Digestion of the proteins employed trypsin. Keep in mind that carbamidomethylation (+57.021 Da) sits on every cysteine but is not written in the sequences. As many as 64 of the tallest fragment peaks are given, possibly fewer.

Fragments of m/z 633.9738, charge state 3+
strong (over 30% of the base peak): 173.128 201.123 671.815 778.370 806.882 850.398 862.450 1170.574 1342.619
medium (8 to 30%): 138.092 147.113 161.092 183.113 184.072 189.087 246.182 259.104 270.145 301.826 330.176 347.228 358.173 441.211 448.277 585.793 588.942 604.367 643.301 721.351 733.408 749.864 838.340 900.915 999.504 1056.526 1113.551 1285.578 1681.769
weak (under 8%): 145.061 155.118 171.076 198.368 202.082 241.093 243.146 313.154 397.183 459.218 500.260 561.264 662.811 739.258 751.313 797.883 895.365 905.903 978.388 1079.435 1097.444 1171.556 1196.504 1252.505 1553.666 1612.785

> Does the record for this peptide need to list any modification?
Negative.

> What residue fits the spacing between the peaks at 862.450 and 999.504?
The match is histidine (H): gap 137.054, residue mass 137.059.

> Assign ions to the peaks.
147.113  y1 +K
246.182  y2 +V
347.228  y3 +T
448.277  y4 +T
604.367  y6 +GV
733.408  y7 +E
862.450  y8 +E
999.504  y9 +H
500.260  y9++
1056.526  y10 +G
1113.551  y11 +G
1170.574  y12 +G
585.793  y12++
643.301  y13++ +D
1342.619  y14 +G
671.815  y14++
721.351  y15++ +V
749.864  y16++ +G
778.370  y17++ +G
806.882  y18++ +G
850.398  y19++ +S
900.915  y20++ +T
201.123  b2 +VT
459.218  b6
1553.666  b18
662.811  y14-H2O++
797.883  y18-H2O++
1681.769  y19-H2O
183.113  b2-H2O
270.145  b3-H2O
441.211  b6-H2O
173.128  a2
145.061  internal SG
161.092  internal TS-CO
171.076  internal TS-H2O
184.072  internal SGG-H2O
189.087  internal TS
202.082  internal SGG
259.104  internal SGGG

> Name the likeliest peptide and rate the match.
VTSGGGVGDGGGHEEGVTTVK (confidence 99%)